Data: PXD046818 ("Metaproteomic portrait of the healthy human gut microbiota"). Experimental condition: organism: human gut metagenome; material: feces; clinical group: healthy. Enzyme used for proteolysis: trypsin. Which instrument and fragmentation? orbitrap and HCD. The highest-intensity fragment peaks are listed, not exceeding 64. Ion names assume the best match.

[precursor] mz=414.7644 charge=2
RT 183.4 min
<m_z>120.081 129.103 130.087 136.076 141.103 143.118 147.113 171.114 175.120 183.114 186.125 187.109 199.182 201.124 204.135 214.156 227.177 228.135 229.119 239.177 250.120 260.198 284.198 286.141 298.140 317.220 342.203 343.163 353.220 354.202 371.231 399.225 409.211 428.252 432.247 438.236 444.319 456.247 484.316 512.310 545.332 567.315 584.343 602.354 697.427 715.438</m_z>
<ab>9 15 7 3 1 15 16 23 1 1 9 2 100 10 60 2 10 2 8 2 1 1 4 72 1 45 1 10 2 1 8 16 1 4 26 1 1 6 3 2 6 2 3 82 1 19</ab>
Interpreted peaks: y1-H2O (129.103) | y1-NH3 (130.087) | internal LG-CO (143.118) | y1 (147.113) | internal LG (171.114) | y2-H2O (186.125) | y2-NH3 (187.109) | a2 (199.182) | internal LD-CO (201.124) | y2 (204.135) | b2 (227.177) | internal LD (229.119) | b3 (284.198) | internal GLD (286.141) | y3 (317.220) | internal LDL (342.203) | internal LGLD (399.225) | y4 (432.247) | a5 (484.316) | b5 (512.310) | y5 (545.332) | y6-H2O (584.343) | y6 (602.354) | y7-H2O (697.427) | y7 (715.438)
Putative IDs:
1. LLGLDLGK, 0.50
2. LIGIDLGK, 0.50
Leucine and isoleucine cannot be told apart here.